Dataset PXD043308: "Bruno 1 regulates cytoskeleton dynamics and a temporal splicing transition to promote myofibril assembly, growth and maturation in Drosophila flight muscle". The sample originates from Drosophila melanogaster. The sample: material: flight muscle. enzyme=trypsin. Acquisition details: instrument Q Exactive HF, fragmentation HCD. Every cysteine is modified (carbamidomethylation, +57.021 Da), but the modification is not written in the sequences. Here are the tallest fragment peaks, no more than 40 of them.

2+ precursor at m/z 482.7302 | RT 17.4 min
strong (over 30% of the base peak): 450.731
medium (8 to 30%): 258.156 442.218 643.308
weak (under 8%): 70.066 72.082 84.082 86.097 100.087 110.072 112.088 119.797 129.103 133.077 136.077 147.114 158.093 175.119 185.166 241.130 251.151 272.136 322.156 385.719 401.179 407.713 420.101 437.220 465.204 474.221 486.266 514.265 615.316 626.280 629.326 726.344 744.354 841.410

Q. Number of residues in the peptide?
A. It contains 7 residues.

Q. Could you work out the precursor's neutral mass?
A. (m/z − 1.00728) × 2 = 963.446 Da.

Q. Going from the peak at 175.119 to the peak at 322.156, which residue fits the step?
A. Spacing 147.037 -> methionine (M) with oxidation, residue mass 147.035.

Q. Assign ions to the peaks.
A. 450.731 [parent-CH4SO++], 258.156 [y2-CH4SO], 643.308 [b5], 175.119 [y1], 615.316 [a5], 744.354 [y6-CH4SO], 401.179 [b3], 474.221 [parent-NH3++], 86.097 [imm(L/I)], 514.265 [b4], 322.156 [y2], 726.344 [b6-CH4SO], 158.093 [y1-NH3], 272.136 [b2], 112.088 [imm(R-NH3)], 486.266 [a4], 629.326 [y5-CH4SO], 626.280 [b5-NH3]

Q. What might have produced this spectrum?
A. RDEIEM[Oxidation]R
Conf.: confident
Not ruled out: none

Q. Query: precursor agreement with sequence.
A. Referenced to the computed m/z of 482.7295, the error is +1.5 ppm.